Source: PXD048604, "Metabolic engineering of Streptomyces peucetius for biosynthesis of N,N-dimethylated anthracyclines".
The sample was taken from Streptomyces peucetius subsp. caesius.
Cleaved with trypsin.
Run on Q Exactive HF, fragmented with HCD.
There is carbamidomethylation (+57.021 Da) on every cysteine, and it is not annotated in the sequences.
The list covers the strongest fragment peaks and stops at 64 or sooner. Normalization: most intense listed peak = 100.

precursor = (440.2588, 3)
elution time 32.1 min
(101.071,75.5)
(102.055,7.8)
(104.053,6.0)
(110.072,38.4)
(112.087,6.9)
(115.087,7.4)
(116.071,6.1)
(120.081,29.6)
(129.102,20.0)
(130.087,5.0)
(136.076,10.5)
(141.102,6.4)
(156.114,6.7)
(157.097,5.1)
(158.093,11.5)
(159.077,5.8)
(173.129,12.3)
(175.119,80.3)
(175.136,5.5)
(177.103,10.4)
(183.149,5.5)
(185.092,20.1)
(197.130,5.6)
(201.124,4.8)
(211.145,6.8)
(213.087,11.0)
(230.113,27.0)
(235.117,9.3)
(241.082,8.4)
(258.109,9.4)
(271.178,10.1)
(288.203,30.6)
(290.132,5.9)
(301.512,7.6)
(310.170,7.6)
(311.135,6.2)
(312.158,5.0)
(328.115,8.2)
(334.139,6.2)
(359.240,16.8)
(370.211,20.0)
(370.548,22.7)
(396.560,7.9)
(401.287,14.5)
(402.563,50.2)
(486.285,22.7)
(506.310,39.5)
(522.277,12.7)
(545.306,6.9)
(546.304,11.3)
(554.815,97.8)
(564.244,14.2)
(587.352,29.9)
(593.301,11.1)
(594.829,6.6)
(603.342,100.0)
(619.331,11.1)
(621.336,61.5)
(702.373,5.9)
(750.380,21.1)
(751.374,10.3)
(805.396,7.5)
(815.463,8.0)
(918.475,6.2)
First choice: IPHRIDGELLR
How sure: 0.99
Modified residues: none
Monoisotopic mass: 1317.7517 Da
Mass error: +2.2 ppm
Explained intensity: 54%
Order taken from the database: G7-E8
Peak labels: Imm-E 102.055 | Imm-H 110.072 | Imm-R-NH3 112.087 | y1-NH3 158.093 | y1 175.119 | a2 183.149 | b2 211.145 | int. PH 235.117 | y2-NH3 271.178 | y2 288.203 | y9 3+ 370.211 | y9 3+ 13C 370.548 | y3 401.287 | y10 3+ 402.563 | y8 2+ 486.285 | int. HRID 522.277 | y9-NH3 2+ 546.304 | y9 2+ 554.815 | y5 587.352 | y10-NH3 2+ 594.829 | y10 2+ 603.342 | int. PHRID 619.331 | y6 702.373 | y7 815.463 | b8 918.475